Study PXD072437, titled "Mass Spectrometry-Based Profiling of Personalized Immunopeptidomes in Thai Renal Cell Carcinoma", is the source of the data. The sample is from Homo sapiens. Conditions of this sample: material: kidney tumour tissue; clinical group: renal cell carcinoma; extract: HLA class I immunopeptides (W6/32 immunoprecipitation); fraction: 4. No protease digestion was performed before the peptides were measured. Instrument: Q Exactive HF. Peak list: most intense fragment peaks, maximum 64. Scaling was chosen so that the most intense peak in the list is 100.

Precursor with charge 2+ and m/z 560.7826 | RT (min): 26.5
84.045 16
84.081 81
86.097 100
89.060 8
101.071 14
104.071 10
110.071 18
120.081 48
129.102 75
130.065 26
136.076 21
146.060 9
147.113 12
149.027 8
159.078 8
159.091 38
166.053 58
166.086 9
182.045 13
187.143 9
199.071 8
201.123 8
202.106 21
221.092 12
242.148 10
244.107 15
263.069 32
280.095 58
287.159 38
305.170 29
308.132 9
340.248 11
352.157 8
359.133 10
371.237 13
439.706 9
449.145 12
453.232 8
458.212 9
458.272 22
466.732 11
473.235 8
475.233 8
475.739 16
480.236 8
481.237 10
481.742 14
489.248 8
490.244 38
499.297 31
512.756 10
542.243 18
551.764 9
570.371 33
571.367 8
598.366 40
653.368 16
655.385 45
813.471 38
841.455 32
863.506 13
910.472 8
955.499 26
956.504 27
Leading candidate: RTLQVGWNM[+15.9949]
Reliability: 99%
Modifications: oxidation on M9
Mass error: +1.0 ppm
Explained intensity: 44%
Bonds covered: 6 of 8
Precursor neutral mass: 1119.551 Da
Marked peaks: immonium L/I = 86.097, y1 = 166.053, y2 = 280.095, b6 = 655.385, b5 = 598.366, immonium W = 159.091, a7 = 813.471, a5 = 570.371, b7 = 841.455, y2-17 = 263.069, b4 = 499.297, b8 iso1 = 956.504, b8 = 955.499, immonium Q-17 = 84.045, immonium Q = 101.071, b3 = 371.237, y3-17 = 449.145, a5 iso1 = 571.367